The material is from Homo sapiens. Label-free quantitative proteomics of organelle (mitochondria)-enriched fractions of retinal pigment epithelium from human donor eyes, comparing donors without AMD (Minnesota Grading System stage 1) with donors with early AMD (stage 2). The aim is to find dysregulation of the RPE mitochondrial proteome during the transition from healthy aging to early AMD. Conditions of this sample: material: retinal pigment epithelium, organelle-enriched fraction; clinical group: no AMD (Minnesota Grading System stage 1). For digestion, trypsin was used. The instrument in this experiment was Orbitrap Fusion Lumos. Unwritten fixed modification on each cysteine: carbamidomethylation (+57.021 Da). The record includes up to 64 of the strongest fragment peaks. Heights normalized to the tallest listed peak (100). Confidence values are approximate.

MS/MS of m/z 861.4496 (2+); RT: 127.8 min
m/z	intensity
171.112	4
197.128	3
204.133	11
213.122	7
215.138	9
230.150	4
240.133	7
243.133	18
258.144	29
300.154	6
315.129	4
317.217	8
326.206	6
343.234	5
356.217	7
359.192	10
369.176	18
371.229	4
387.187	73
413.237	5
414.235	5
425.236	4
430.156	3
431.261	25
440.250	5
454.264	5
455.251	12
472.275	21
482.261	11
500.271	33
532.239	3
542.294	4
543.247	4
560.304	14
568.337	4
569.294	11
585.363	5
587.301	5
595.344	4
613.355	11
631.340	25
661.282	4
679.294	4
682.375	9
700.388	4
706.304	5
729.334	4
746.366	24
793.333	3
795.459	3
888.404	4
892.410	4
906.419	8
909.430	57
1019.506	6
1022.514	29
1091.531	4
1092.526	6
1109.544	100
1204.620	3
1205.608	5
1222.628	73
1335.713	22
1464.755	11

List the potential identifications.
SGIEILSLYDAENLGK
Match confidence: 99%
Alternative assignments: none in contention

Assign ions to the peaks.
internal-GI: 171.112
y(2): 204.133
internal-IE-CO: 215.138
a(3): 230.150
b(3)-H2O: 240.133
internal-IE: 243.133
b(3): 258.144
internal-GIE: 300.154
internal-AEN: 315.129
y(3): 317.217
internal-IEI: 356.217
a(4): 359.192
b(4)-H2O: 369.176
b(4): 387.187
internal-GIEI: 413.237
y(4)-NH3: 414.235
internal-DAEN: 430.156
y(4): 431.261
a(5): 472.275
b(5)-H2O: 482.261
b(5): 500.271
y(5)-H2O: 542.294
y(5): 560.304
a(6): 585.363
b(6)-H2O: 595.344
b(6): 613.355
y(6): 631.340
b(7)-H2O: 682.375
b(7): 700.388
y(7)-NH3: 729.334
y(7): 746.366
b(8)-H2O: 795.459
y(8)-NH3: 892.410
y(8): 909.430
y(9): 1022.514
y(10)-H2O: 1091.531
y(10)-NH3: 1092.526
y(10): 1109.544
y(11)-H2O: 1204.620
y(11)-NH3: 1205.608
y(11): 1222.628
y(12): 1335.713
y(13): 1464.755

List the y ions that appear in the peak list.
y2, y3, y4, y5, y6, y7, y8, y9, y10, y11, y12 and y13.

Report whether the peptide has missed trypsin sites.
Count: 0.